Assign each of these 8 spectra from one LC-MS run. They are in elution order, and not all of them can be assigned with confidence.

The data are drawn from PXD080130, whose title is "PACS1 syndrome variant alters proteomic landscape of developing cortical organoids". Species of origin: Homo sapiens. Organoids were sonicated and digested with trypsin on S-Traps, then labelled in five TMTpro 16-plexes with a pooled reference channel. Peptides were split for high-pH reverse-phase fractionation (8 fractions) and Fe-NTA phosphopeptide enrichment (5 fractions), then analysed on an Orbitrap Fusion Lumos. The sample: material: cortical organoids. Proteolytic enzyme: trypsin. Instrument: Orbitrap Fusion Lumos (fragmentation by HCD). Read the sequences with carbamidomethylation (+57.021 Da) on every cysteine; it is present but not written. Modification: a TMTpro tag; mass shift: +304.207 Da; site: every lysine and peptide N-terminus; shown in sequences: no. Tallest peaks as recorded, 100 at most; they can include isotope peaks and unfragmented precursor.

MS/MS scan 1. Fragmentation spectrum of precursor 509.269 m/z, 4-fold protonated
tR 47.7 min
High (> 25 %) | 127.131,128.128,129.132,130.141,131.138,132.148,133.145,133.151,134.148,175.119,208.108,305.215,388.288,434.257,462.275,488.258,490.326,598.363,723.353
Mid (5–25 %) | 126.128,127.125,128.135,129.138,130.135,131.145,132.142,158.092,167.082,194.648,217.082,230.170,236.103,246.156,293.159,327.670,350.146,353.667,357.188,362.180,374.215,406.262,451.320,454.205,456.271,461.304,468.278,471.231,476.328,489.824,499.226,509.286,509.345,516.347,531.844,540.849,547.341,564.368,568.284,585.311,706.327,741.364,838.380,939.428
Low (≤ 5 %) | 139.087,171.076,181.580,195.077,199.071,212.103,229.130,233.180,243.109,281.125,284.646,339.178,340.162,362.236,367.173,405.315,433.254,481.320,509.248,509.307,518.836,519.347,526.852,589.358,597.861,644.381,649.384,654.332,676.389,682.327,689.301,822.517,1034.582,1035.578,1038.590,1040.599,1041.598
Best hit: ELKTDSS[+79.9663]PNQAR
Confidence: confident
Matched peaks:
126.128: reporter ion
127.125: reporter ion
127.131: reporter ion
128.128: reporter ion
128.135: reporter ion
129.132: reporter ion
129.138: reporter ion
130.135: reporter ion
130.141: reporter ion
131.138: reporter ion
131.145: reporter ion
132.142: reporter ion
132.148: reporter ion
133.145: reporter ion
133.151: reporter ion
134.148: reporter ion
158.092: y1-NH3
175.119: y1
199.071: internal-TD-H2O
212.103: internal-PN
217.082: internal-TD
229.130: y2-NH3
243.109: internal-NQ
246.156: y2
284.646: y5-NH3²⁺
293.159: y5²⁺
305.215: intact tag
327.670: y6-H3PO4²⁺
340.162: internal-PNQ
357.188: y3-NH3
374.215: y3
406.262: a1
434.257: b1
471.231: y4-NH3
481.320: b3-H2O²⁺
488.258: y4
490.326: b3²⁺
519.347: a2
531.844: b4-H2O²⁺
540.849: b4²⁺
547.341: b2
568.284: y5-NH3
585.311: y5
589.358: b5-H2O²⁺
598.363: b5²⁺
649.384: internal-KTD
654.332: y6-H3PO4
676.389: b7-H3PO4²⁺
741.364: y7-H3PO4

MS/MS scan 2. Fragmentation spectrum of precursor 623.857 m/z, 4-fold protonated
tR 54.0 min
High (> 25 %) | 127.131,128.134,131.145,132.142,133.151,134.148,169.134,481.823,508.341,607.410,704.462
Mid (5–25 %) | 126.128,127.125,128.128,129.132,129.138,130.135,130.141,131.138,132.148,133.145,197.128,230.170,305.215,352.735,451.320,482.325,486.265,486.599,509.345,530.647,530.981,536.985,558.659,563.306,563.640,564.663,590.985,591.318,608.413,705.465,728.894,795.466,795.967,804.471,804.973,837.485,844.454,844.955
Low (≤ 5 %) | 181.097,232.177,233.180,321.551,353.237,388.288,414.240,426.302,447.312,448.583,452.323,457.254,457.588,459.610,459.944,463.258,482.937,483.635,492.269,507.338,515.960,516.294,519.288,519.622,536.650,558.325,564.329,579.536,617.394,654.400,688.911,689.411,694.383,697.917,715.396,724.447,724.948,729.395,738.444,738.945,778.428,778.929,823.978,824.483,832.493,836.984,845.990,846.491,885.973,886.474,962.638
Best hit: KRS[+79.9663]PTESVNTPVGK
Confidence: confident
Matched peaks:
126.128: reporter ion
127.125: reporter ion
127.131: reporter ion
128.128: reporter ion
128.134: reporter ion
129.132: reporter ion
129.138: reporter ion
130.135: reporter ion
130.141: reporter ion
131.138: reporter ion
131.145: reporter ion
132.142: reporter ion
132.148: reporter ion
133.145: reporter ion
133.151: reporter ion
134.148: reporter ion
169.134: internal-PV-CO
197.128: internal-PV
305.215: intact tag
352.735: y4²⁺
353.237: y4²⁺ iso1
447.312: b2²⁺
451.320: y1
452.323: y1 iso1
463.258: b6³⁺
481.823: b3-H3PO4²⁺
482.325: b3-H3PO4²⁺ iso1
492.269: b7³⁺
508.341: y2
509.345: y2 iso1
563.306: b9³⁺
563.640: b9³⁺ iso1
607.410: y3
608.413: y3 iso1
688.911: b7-H3PO4²⁺
689.411: b7-H3PO4²⁺ iso1
694.383: b6²⁺
704.462: y4
705.465: y4 iso1
728.894: b7-H2O²⁺
729.395: b7-H2O²⁺ iso1
738.444: b8-H3PO4²⁺
738.945: b8-H3PO4²⁺ iso1
778.428: b8-H2O²⁺
778.929: b8-H2O²⁺ iso1
795.466: b9-H3PO4²⁺
795.967: b9-H3PO4²⁺ iso1
844.454: b9²⁺
844.955: b9²⁺ iso1
845.990: b10-H3PO4²⁺
846.491: b10-H3PO4²⁺ iso1
885.973: b10-H2O²⁺
886.474: b10-H2O²⁺ iso1
962.638: b3-H3PO4

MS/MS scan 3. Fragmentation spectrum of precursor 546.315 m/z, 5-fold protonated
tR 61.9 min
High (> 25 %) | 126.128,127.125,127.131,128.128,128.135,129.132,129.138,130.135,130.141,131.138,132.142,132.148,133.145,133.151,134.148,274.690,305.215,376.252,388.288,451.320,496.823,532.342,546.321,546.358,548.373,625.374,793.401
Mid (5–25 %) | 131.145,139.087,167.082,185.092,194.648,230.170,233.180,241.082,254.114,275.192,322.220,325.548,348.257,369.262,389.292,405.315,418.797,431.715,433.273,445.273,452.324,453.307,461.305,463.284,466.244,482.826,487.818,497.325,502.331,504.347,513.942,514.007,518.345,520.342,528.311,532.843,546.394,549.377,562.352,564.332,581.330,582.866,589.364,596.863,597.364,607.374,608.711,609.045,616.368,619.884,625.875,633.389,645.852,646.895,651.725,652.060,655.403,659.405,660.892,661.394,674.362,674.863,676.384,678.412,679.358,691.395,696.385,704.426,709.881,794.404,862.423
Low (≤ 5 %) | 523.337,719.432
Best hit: KVS[+79.9663]SAEGAAKEEPK
Confidence: probable
Matched peaks:
126.128: reporter ion
127.125: reporter ion
127.131: reporter ion
128.128: reporter ion
128.135: reporter ion
129.132: reporter ion
129.138: reporter ion
130.135: reporter ion
130.141: reporter ion
131.138: reporter ion
131.145: reporter ion
132.142: reporter ion
132.148: reporter ion
133.145: reporter ion
133.151: reporter ion
134.148: reporter ion
274.690: y2²⁺
275.192: y2²⁺ iso1
305.215: intact tag
369.262: b1²⁺
418.797: b2²⁺
451.320: y1
452.324: y1 iso1
453.307: b3-H3PO4²⁺
496.823: b4-H3PO4²⁺
497.325: b4-H3PO4²⁺ iso1
532.342: b5-H3PO4²⁺
532.843: b5-H3PO4²⁺ iso1
548.373: y2
549.377: y2 iso1
581.330: b5²⁺
596.863: b6-H3PO4²⁺
597.364: b6-H3PO4²⁺ iso1
619.884: y5²⁺
625.374: b7-H3PO4²⁺
625.875: b7-H3PO4²⁺ iso1
633.389: internal-AKE
645.852: b6²⁺
646.895: y6-NH3²⁺
655.403: y6²⁺
659.405: y3-H2O
660.892: b8-H3PO4²⁺
661.394: b8-H3PO4²⁺ iso1
674.362: b7²⁺
674.863: b7²⁺ iso1
691.395: internal-KEE
704.426: internal-AAKE
709.881: b8²⁺
719.432: y8²⁺

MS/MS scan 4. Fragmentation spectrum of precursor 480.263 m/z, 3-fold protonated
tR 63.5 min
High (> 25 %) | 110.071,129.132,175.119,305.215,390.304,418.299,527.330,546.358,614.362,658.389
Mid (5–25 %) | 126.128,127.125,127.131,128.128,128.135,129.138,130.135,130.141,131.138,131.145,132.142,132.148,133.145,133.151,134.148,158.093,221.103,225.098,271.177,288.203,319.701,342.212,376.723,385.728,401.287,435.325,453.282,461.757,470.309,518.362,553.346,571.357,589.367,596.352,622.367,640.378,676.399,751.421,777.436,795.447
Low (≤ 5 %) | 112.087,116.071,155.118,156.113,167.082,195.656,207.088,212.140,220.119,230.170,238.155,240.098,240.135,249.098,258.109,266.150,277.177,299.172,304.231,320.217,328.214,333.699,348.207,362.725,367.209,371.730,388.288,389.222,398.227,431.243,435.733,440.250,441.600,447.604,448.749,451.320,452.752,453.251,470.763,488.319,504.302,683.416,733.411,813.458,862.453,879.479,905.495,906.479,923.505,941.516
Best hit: LQHS[+79.9663]TSILR
Confidence: likely
Next best: LQHST[+79.9663]SILR, unlikely; LQHSTS[+79.9663]ILR, unlikely
Matched peaks for the leading candidate:
110.071: H immonium
112.087: R-NH3 immonium
126.128: reporter ion
127.125: reporter ion
127.131: reporter ion
128.128: reporter ion
128.135: reporter ion
129.132: reporter ion
129.138: reporter ion
130.135: reporter ion
130.141: reporter ion
131.138: reporter ion
131.145: reporter ion
132.142: reporter ion
132.148: reporter ion
133.145: reporter ion
133.151: reporter ion
134.148: reporter ion
158.093: y1-NH3
175.119: y1
271.177: y2-NH3
288.203: y2
305.215: intact tag
333.699: b3-NH3²⁺
342.212: b3²⁺
376.723: b4-H3PO4²⁺
390.304: a1
398.227: y7-H3PO4²⁺
401.287: y3
418.299: b1
447.604: parent-H3PO4³⁺
470.309: y4-H2O
470.763: b6-H3PO4²⁺
488.319: y4
518.362: a2
546.358: b2
571.357: y5-H2O
589.367: y5
658.389: y6-H3PO4
683.416: b3
795.447: y7-H3PO4
923.505: y8-H3PO4

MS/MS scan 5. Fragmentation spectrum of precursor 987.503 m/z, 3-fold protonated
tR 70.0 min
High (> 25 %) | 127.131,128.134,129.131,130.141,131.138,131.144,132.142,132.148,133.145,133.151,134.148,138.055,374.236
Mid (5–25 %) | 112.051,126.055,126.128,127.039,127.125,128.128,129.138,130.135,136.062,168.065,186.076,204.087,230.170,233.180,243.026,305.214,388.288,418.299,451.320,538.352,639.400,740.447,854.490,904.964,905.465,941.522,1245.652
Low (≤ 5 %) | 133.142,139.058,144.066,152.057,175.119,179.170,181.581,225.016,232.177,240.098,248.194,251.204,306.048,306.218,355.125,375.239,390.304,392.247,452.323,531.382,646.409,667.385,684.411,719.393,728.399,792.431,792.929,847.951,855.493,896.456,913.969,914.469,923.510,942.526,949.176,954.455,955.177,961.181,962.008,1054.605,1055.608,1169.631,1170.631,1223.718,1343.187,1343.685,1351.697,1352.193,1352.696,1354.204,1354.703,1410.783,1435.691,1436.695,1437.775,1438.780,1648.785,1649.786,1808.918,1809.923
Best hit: S[+79.9663]PGRPTQGALGEQQDLSNTTSK
Confidence: confident
Matched peaks:
126.128: reporter ion
127.125: reporter ion
127.131: reporter ion
128.128: reporter ion
128.134: reporter ion
129.131: reporter ion
129.138: reporter ion
130.135: reporter ion
130.141: reporter ion
131.138: reporter ion
131.144: reporter ion
132.142: reporter ion
132.148: reporter ion
133.142: reporter ion
133.145: reporter ion
133.151: reporter ion
134.148: reporter ion
305.214: intact tag
306.218: intact tag iso1
451.320: y1
452.323: y1 iso1
538.352: y2
639.400: y3
684.411: b4-H3PO4
719.393: b12-H3PO4²⁺
740.447: y4
854.490: y5
855.493: y5 iso1
904.964: b15-H3PO4²⁺
905.465: b15-H3PO4²⁺ iso1
923.510: y6-H2O
941.522: y6
942.526: y6 iso1
1054.605: y7
1055.608: y7 iso1
1169.631: y8
1170.631: y8 iso1
1437.775: b12-H3PO4
1438.780: b12-H3PO4 iso1
1808.918: b15-H3PO4
1809.923: b15-H3PO4 iso1

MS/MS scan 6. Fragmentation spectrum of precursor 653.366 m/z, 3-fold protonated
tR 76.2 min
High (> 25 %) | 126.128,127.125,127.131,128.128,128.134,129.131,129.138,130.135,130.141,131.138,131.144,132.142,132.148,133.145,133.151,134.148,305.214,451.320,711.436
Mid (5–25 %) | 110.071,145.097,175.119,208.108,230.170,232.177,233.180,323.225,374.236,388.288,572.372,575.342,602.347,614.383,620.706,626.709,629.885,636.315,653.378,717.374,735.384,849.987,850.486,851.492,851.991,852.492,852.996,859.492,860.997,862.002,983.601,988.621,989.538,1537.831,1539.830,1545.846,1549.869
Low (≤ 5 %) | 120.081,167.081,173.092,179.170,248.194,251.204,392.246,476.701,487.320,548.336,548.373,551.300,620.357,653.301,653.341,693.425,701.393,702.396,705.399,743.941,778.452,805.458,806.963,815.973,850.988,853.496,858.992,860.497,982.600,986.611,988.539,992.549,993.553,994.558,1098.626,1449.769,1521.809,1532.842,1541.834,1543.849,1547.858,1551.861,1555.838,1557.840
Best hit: S[+79.9663]LDDKPYK
Confidence: confident
Matched peaks:
126.128: reporter ion
127.125: reporter ion
127.131: reporter ion
128.128: reporter ion
128.134: reporter ion
129.131: reporter ion
129.138: reporter ion
130.135: reporter ion
130.141: reporter ion
131.138: reporter ion
131.144: reporter ion
132.142: reporter ion
132.148: reporter ion
133.145: reporter ion
133.151: reporter ion
134.148: reporter ion
305.214: intact tag
451.320: y1
487.320: b2-H3PO4
572.372: y4²⁺
575.342: b5-H3PO4²⁺
602.347: b3-H3PO4
614.383: y2
620.706: parent-H3PO4³⁺
629.885: y5²⁺
693.425: y3-H2O
705.399: b7-H3PO4²⁺
711.436: y3
717.374: b4-H3PO4
743.941: y7²⁺

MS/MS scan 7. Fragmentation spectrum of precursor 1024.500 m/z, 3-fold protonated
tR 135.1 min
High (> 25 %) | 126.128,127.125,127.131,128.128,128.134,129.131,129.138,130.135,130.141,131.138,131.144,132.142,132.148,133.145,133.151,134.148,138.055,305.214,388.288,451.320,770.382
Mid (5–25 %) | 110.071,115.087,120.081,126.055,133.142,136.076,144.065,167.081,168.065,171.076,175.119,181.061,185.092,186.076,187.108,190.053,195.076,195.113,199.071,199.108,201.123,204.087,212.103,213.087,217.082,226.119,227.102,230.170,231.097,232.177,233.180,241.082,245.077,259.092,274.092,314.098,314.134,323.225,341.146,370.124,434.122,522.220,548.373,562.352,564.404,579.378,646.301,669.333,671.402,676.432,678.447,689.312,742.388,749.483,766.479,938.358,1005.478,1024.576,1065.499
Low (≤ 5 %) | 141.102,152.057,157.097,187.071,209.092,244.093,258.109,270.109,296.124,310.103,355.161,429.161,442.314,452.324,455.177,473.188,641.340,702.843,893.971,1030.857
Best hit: GCFTPES[+79.9663]PEIVSVEEGGYAVQK
Confidence: probable
Matched peaks:
120.081: F immonium
126.128: reporter ion
127.125: reporter ion
127.131: reporter ion
128.128: reporter ion
128.134: reporter ion
129.131: reporter ion
129.138: reporter ion
130.135: reporter ion
130.141: reporter ion
131.138: reporter ion
131.144: reporter ion
132.142: reporter ion
132.148: reporter ion
133.142: reporter ion
133.145: reporter ion
133.151: reporter ion
134.148: reporter ion
136.076: Y immonium
244.093: internal-EGG
305.214: intact tag
451.320: y1
452.324: y1 iso1
562.352: y2-NH3
579.378: y2
641.340: a3
669.333: b3
678.447: y3
742.388: a4
749.483: y4
770.382: b4
1065.499: b7-H3PO4

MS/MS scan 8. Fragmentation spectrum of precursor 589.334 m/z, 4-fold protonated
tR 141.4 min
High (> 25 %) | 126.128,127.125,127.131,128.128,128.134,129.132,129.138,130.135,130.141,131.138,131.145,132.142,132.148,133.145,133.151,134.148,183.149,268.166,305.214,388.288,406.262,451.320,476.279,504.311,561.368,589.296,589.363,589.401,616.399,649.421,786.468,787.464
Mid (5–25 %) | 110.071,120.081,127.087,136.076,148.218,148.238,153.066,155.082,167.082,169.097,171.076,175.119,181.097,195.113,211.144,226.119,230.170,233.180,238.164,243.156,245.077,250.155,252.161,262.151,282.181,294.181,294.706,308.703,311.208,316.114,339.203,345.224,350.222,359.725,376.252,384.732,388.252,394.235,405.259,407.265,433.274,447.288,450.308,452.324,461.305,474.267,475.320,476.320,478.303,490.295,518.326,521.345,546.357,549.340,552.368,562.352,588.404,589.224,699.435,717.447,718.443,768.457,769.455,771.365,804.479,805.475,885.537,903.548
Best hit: TPITSVPLGPLASS[+79.9663]PTK
Confidence: probable
Matched peaks:
126.128: reporter ion
127.125: reporter ion
127.131: reporter ion
128.128: reporter ion
128.134: reporter ion
129.132: reporter ion
129.138: reporter ion
130.135: reporter ion
130.141: reporter ion
131.138: reporter ion
131.145: reporter ion
132.142: reporter ion
132.148: reporter ion
133.145: reporter ion
133.151: reporter ion
134.148: reporter ion
268.166: internal-PLG
282.181: internal-PLA
305.214: intact tag
339.203: internal-GPLA
359.725: y4-H3PO4²⁺
406.262: b1
407.265: b1 iso1
451.320: y1
452.324: y1 iso1
475.320: a2
478.303: internal-PLGPL
549.340: internal-PLGPLA
552.368: y2
616.399: b3
649.421: y3
699.435: b4-H2O
717.447: b4
786.468: b5-H2O
804.479: b5
805.475: b5 iso1
885.537: b6-H2O
903.548: b6